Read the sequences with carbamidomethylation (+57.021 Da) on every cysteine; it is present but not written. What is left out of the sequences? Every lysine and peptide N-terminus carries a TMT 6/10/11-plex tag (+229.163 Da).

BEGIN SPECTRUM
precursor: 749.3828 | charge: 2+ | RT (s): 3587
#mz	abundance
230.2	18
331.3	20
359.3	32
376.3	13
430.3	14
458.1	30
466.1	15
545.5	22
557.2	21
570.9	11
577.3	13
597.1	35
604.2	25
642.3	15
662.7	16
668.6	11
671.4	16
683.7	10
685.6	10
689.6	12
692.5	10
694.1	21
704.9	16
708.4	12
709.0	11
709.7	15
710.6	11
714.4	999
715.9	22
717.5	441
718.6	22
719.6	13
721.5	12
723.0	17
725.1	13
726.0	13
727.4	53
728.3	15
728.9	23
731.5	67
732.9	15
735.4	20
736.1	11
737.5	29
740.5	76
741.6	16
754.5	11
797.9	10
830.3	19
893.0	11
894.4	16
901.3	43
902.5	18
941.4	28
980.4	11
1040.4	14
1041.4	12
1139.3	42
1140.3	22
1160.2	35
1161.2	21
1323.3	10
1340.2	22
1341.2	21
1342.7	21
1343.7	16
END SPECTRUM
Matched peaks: 597.1 -> y5, 941.4 -> y8 +NTE, 1139.3 -> y10 +VV, 359.3 -> b1 +E, 458.1 -> b2 +V, 557.2 -> b3 +V, 901.3 -> b6 +NTE, 740.5 -> precursor-H2O++, 902.5 -> b6 isotope, 1140.3 -> y10 isotope
Ranked matches:
* EVVNTEMGAYR | probable, 90%
PTMs: only the fixed ones; Elemental formula: C61[13C]4H105N16[15N]O21S; Mass error: +1.0 ppm; Backbone bonds with an ion: 4 of 10; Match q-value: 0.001; Protein's organism: Mus musculus; Observed mass: 1496.751 Da; Residues the ladder does not order: N4-E6, M7-R11

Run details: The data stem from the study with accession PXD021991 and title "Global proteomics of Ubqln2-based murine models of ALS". Species in the dataset: Homo sapiens and Mus musculus. Proteins were cut into peptides with trypsin. MS2 fragmentation method: CID. Expect fragment mass errors of up to 0.5 m/z.